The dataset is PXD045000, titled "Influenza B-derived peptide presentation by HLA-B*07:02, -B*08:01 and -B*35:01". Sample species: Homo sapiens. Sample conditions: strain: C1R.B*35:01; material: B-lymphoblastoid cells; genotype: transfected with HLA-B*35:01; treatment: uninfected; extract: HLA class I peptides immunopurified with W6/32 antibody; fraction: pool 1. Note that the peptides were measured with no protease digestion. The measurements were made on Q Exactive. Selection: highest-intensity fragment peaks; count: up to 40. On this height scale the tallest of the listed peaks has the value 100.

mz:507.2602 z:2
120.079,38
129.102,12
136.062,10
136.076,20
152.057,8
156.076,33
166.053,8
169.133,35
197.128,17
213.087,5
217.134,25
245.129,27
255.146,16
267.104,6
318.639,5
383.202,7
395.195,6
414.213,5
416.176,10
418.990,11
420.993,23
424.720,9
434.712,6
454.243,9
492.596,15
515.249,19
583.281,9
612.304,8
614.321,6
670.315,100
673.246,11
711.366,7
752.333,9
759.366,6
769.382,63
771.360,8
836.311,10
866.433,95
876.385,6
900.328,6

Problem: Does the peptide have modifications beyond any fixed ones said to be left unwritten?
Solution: Nope.

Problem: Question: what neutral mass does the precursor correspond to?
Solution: 1012.506 Da, obtained as 2 × (m/z − 1.00728).

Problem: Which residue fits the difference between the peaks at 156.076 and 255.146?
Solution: Here the gap is 99.070, a match for valine (V) with its residue mass of 99.068.

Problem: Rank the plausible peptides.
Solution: FPVSEAQVH
Match confidence: firm, 99%

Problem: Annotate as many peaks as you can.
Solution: 120.079 [immonium F], 156.076 [y1], 169.133 [int(PV-CO)], 197.128 [int(PV)], 217.134 [a2], 245.129 [b2], 255.146 [y2], 383.202 [y3], 416.176 [int(SEAQ)], 424.720 [y8-H2O²⁺], 454.243 [y4], 583.281 [y5], 670.315 [y6], 759.366 [b7], 769.382 [y7], 866.433 [y8]

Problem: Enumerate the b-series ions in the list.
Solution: b2 and b7.

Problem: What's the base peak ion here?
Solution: The peak at m/z 670.315 comes from y6, that is, the last 6 residues (SEAQVH), charge 1+.